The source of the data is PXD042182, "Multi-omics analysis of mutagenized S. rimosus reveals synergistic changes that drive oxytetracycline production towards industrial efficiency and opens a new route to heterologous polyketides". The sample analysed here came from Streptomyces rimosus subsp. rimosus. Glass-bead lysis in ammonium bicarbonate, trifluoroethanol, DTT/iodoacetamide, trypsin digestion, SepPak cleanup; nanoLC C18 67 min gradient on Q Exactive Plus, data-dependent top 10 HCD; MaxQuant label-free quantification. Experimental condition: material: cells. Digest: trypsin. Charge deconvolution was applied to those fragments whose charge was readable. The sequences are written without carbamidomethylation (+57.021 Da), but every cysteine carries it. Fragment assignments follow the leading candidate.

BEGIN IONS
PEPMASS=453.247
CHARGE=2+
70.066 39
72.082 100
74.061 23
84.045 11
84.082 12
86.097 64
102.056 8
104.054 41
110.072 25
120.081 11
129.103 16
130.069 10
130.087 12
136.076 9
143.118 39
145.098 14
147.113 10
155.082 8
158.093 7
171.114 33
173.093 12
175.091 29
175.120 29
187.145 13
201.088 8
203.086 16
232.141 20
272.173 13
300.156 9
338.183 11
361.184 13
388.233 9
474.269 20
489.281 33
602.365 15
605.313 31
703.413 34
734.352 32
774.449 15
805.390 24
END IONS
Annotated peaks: y1 at 175.12, y3 at 388.23, y4 at 489.28, y5 at 602.37, y6 at 703.41, y7 at 774.45, b2 at 203.09, y1-NH3 at 158.09, a2 at 175.09, internal-AT-CO at 145.10, internal-AT-H2O at 155.08, internal-AT at 173.09, imm. V at 72.08, imm. T at 74.06, imm. L/I at 86.10, imm. M at 104.05
Possible identities: {"MATLTVNR": "99%"}
Bonds covered: 6 of 7
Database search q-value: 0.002
Taxon: Streptomyces rimosus
Cleavage: one end was not made by the enzyme